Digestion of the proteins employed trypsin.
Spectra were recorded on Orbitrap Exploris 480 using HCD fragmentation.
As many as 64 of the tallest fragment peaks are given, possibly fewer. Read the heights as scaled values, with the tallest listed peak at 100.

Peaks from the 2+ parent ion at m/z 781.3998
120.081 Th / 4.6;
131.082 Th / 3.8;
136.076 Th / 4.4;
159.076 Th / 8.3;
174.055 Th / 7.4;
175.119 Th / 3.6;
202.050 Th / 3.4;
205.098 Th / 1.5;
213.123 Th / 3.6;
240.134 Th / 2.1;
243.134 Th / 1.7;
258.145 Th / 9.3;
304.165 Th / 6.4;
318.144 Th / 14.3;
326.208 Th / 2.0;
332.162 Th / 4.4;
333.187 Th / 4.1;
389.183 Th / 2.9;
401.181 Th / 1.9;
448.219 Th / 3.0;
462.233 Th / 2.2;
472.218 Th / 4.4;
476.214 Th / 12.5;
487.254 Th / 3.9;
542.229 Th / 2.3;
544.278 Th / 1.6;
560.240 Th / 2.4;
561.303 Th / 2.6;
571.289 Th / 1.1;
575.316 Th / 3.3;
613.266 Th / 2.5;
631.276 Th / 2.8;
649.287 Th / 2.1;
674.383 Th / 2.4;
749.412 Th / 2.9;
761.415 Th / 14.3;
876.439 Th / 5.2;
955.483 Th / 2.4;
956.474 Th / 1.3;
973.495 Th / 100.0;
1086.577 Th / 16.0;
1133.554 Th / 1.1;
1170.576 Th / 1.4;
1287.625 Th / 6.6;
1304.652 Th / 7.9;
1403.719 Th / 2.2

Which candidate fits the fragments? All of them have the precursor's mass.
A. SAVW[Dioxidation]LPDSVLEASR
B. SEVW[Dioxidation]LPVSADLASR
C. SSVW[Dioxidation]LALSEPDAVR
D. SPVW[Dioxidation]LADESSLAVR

Answer: A
Matched b and y ions: 15 for A, 3 for B, 2 for C and 3 for D.

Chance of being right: 90%
Annotated peaks: y9 at 973.495, y10 at 1086.577, y7 at 761.415, VW[Dioxidation] internal at 318.144, b4 at 476.214, b3 at 258.145, b2 at 159.076, y11 at 1304.652, y11-NH3 at 1287.625, W[Dioxidation]L-CO internal at 304.165, y8 at 876.439, W[Dioxidation]L internal at 332.162, y3 at 333.187, y9++ at 487.254, a2 at 131.082, y1 at 175.119, y5 at 575.316, a4 at 448.219, AVW[Dioxidation] internal at 389.183, y6 at 674.383, y9-H2O at 955.483, y12 at 1403.719, y4 at 462.233, b3-H2O at 240.134, LE internal at 243.134, y9-NH3 at 956.474, b5-H2O at 571.289